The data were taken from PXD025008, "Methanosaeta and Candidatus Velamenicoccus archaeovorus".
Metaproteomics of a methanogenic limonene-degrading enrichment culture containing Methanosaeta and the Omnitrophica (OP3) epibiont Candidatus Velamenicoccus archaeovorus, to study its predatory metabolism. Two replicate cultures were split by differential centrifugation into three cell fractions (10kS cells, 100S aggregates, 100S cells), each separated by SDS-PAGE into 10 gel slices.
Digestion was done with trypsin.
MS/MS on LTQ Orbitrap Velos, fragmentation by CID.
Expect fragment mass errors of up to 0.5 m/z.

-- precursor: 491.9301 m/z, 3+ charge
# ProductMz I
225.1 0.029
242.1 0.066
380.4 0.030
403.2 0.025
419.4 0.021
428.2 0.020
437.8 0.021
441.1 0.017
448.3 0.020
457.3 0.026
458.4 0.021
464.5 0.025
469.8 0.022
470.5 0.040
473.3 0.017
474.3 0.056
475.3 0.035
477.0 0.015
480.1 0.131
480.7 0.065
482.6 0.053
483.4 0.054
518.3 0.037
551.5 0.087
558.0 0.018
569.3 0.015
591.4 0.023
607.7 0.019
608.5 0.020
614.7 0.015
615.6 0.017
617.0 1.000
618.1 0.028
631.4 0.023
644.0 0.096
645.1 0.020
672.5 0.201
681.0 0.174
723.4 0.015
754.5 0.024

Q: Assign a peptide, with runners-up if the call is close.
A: LQMNIDKLDGQAK
Confidence: 0.99
Competing matches: nothing close

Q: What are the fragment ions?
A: {"403.2": "y4", "518.3": "y5", "631.4": "y6", "380.4": "y7 2+", "437.8": "y8 2+", "551.5": "y10 2+", "617.0": "y11 2+", "681.0": "y12 2+", "242.1": "b2"}